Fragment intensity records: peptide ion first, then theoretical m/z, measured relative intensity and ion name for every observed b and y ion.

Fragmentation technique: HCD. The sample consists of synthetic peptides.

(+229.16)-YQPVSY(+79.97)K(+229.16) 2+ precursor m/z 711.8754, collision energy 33
376.276; 14 "y1"
393.234; 60 "b1"
451.733; 3 "y5 2+"
521.292; 100 "b2"
618.345; 2 "b3"
619.305; 8 "y2"
706.337; 28 "y3"
717.413; 15 "b4"
804.445; 7 "b5"
805.406; 5 "y4"
902.459; 82 "y5"
1047.475; 3 "b6"

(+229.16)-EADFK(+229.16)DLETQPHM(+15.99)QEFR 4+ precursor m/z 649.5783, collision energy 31
175.119; 12 "y1"
322.187; 57 "y2"
359.213; 7 "b1"
430.250; 2 "b2"
432.195; 10 "y6 2+"
451.230; 2 "y3"
480.721; 67 "y7 2+"
525.305; 17 "b5 2+"
545.277; 40 "b3"
579.289; 19 "y4"
582.819; 88 "b6 2+"
595.275; 7 "y9 2+"
623.996; 26 "b12 3+"
639.361; 50 "b7 2+"
673.008; 10 "b13 3+"
684.345; 21 "y14 3+"
703.882; 90 "b8 2+"
715.694; 10 "b14 3+"
726.324; 24 "y5"
754.406; 43 "b9 2+"
758.709; 29 "b15 3+"
807.731; 7 "b16 3+"
818.435; 100 "b10 2+"
863.383; 12 "y6"
960.436; 36 "y7"

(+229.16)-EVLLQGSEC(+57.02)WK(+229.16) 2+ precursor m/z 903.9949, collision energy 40
359.213; 100 "b1"
376.276; 54 "y1"
458.281; 85 "b2"
562.274; 2 "y7 2+"
562.355; 21 "y2"
571.365; 79 "b3"
684.449; 33 "b4"
722.386; 23 "y3"
812.508; 16 "b5"
851.428; 8 "y4"
869.529; 6 "b6"
938.460; 10 "y5"
956.561; 6 "b7"
995.482; 27 "y6"
1085.604; 6 "b8"
1123.540; 11 "y7"
1236.624; 11 "y8"
1245.635; 2 "b9"
1349.708; 7 "y9"
1448.777; 3 "y10"

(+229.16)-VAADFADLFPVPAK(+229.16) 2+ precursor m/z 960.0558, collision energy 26
329.239; 15 "b1"
376.276; 16 "y1"
400.276; 9 "b2"
447.313; 1 "y2"
471.313; 10 "b3"
544.366; 100 "y3"
586.340; 38 "b4"
643.434; 2 "y4"
733.408; 9 "b5"
740.487; 69 "y5"
804.445; 9 "b6"
887.555; 16 "y6"
919.472; 25 "b7"
1000.639; 14 "y7"
1032.556; 14 "b8"
1115.666; 3 "y8"
1179.625; 14 "b9"
1186.703; 2 "y9"
1375.746; 2 "b11"

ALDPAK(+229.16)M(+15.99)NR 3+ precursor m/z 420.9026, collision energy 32
175.119; 16 "y1"
185.128; 16 "b2"
289.162; 3 "y2"
300.155; 5 "b3"
397.231; 6 "y4 2+"
432.750; 11 "y5 2+"
436.197; 2 "y3"
481.276; 100 "y6 2+"
538.790; 31 "y7 2+"
595.332; 3 "y8 2+"

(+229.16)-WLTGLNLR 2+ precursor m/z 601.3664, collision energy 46
175.119; 100 "y1"
288.203; 17 "y2"
402.246; 8 "y3"
416.250; 76 "b1"
515.330; 4 "y4"
529.334; 39 "b2"
572.352; 15 "y5"
630.381; 30 "b3"
673.399; 20 "y6"
687.403; 83 "b4"
786.483; 25 "y7"
800.487; 21 "b5"
914.530; 11 "b6"

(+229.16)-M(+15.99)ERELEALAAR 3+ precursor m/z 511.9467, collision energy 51
175.119; 100 "y1"
246.156; 12 "y2"
317.193; 22 "y3"
377.206; 2 "b1"
396.200; 1 "b4 2+"
430.277; 17 "y4"
501.314; 39 "y5"
514.796; 4 "y9 2+"
517.263; 2 "b6 2+"
579.317; 4 "y10 2+"
630.357; 25 "y6"
743.441; 17 "y7"
872.484; 10 "y8"

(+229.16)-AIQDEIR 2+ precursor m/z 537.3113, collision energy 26
175.119; 23 "y1"
288.203; 100 "y2"
301.207; 8 "b1"
414.291; 7 "b2"
417.246; 49 "y3"
532.273; 1 "y4"
542.350; 5 "b3"
657.377; 59 "b4"
660.331; 3 "y5"
773.415; 6 "y6"
786.419; 96 "b5"
899.504; 16 "b6"

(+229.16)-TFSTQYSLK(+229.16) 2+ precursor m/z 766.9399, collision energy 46
331.218; 100 "b1"
376.276; 63 "y1"
434.260; 7 "y5 2+"
478.286; 50 "b2"
489.360; 25 "y2"
565.318; 53 "b3"
576.392; 29 "y3"
666.366; 30 "b4"
739.455; 14 "y4"
794.425; 39 "b5"
867.514; 4 "y5"
957.488; 11 "b6"
968.561; 3 "y6"
1044.520; 5 "b7"
1055.593; 2 "y7"

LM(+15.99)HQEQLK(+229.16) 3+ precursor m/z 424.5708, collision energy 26
245.184; 5 "y2 2+"
263.626; 2 "b4 2+"
309.213; 1 "y3 2+"
328.147; 11 "b5 2+"
376.276; 100 "y1"
392.176; 14 "b6 2+"
398.186; 5 "b3"
489.360; 58 "y2"
506.293; 5 "y6 2+"
526.244; 5 "b4"
579.811; 9 "y7 2+"
617.418; 8 "y3"
655.287; 13 "b5"
746.461; 3 "y4"
783.345; 12 "b6"

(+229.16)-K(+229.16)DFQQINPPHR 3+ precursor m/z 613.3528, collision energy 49
175.119; 100 "y1"
294.218; 5 "b1 2+"
312.178; 6 "y2"
351.731; 89 "b2 2+"
409.231; 13 "y3"
425.265; 19 "b3 2+"
489.295; 31 "b4 2+"
506.283; 41 "y4"
553.324; 39 "b5 2+"
587.428; 3 "b1"
609.866; 4 "b6 2+"
620.326; 10 "y5"
666.887; 7 "b7 2+"
702.455; 11 "b2"
733.410; 5 "y6"
849.523; 2 "b3"
861.469; 3 "y7"
977.582; 5 "b4"
1105.641; 3 "b5"
1136.596; 3 "y9"

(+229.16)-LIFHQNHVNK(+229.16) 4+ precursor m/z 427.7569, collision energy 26
295.197; 8 "y3 2+"
343.254; 11 "b1"
363.727; 6 "y4 2+"
369.207; 13 "y7 3+"
370.736; 8 "b4 2+"
373.880; 20 "b7 3+"
376.276; 41 "y1"
406.903; 9 "b8 3+"
418.230; 5 "y8 3+"
420.748; 6 "y5 2+"
434.766; 7 "b5 2+"
444.917; 7 "b9 3+"
456.338; 28 "b2"
484.777; 17 "y6 2+"
490.319; 100 "y2"
491.787; 28 "b6 2+"
553.307; 26 "y7 2+"
560.317; 61 "b7 2+"
589.387; 12 "y3"
603.407; 31 "b3"
626.841; 5 "y8 2+"
726.446; 2 "y4"
740.466; 6 "b4"
868.524; 4 "b5"
982.567; 5 "b6"

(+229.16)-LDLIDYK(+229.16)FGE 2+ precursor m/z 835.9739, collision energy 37
343.254; 26 "b1"
458.281; 100 "b2"
571.365; 39 "b3"
660.402; 35 "b7 2+"
684.449; 24 "b4"
709.408; 20 "y4"
733.937; 14 "b8 2+"
762.447; 9 "b9 2+"
799.476; 77 "b5"
872.472; 55 "y5"
962.540; 11 "b6"
987.498; 23 "y6"
1100.583; 11 "y7"
1213.667; 17 "y8"
1328.694; 12 "y9"

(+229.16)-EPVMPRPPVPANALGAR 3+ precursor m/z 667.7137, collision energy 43
175.119; 68 "y1"
246.156; 6 "y2"
303.178; 7 "y3"
359.213; 100 "b1"
385.219; 9 "y8 2+"
416.262; 10 "y4"
456.266; 29 "b2"
470.268; 23 "b6 2+"
487.299; 11 "y5"
531.806; 30 "y11 2+"
555.334; 61 "b3"
567.321; 3 "b8 2+"
601.342; 9 "y6"
616.855; 26 "b9 2+"
665.381; 3 "b10 2+"
672.379; 8 "y7"
686.374; 71 "b4"
700.900; 17 "b11 2+"
723.904; 7 "y14 2+"
757.921; 34 "b12 2+"
769.432; 78 "y8"
773.438; 5 "y15 2+"
793.440; 13 "b13 2+"
821.964; 59 "y16 2+"
868.500; 8 "y9"
878.492; 8 "b15 2+"
965.553; 29 "y10"
1062.605; 80 "y11"